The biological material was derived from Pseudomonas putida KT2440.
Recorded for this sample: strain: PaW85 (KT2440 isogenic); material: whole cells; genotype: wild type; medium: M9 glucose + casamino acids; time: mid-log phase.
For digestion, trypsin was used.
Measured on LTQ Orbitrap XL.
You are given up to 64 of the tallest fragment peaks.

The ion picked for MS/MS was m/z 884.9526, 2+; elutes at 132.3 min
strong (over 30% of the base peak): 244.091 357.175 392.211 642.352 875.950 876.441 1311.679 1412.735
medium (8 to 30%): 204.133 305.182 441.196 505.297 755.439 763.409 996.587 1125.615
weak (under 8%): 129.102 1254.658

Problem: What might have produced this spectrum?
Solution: QDLTGEEIQLHLSTGK, probability 99%

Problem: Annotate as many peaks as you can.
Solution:
876.441  parent-NH3++
875.950  parent-H2O++
1311.679  y(12)
244.091  b(2)
392.211  y(4)
1412.735  y(13)
642.352  y(6)
357.175  b(3)
1125.615  y(10)
505.297  y(5)
441.196  b(4)-NH3
996.587  y(9)
755.439  y(7)
305.182  y(3)
763.409  y(14)++
204.133  y(2)
129.102  y(1)-H2O
1254.658  y(11)

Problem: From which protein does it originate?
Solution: Recombination-associated protein RdgC (rdgC, Q88M72), residues 212 to 227.

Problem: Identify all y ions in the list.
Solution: y2, y3, y4, y5, y6, y7, y9, y10, y11, y12, y13 and y14.

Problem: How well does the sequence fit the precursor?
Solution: -5.4 ppm, based on a calculated m/z of 884.9574.

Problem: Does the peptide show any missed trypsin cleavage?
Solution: The peptide contains none.